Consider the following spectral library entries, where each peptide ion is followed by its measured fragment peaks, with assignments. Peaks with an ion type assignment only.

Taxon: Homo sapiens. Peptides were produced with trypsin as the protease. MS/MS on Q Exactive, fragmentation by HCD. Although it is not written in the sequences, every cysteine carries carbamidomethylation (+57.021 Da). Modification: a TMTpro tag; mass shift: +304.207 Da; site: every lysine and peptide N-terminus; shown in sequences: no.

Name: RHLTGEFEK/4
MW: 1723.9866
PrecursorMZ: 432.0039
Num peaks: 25
102.055 25 imm E
110.072 10 imm H
120.081 100 imm F
187.072 1 int(GE)
226.164 4 y1^2+
251.151 2 int(HL)
281.680 3 y2-18^2+
291.178 3 b2-17^2+
299.691 5 b2^2+
305.215 13 cleaved tag
347.721 2 b3-17^2+
406.757 3 b4^2+
426.262 1 b5-18^2+
426.755 2 b5-17^2+
435.268 13 b5^2+
451.320 50 y1
461.316 2 b1
490.785 2 b6-18^2+
499.789 44 b6^2+
562.352 11 y2-18
573.322 3 b7^2+
580.364 8 y2
581.345 4 b2-17
970.575 3 a6
998.571 3 b6
Confidence: very high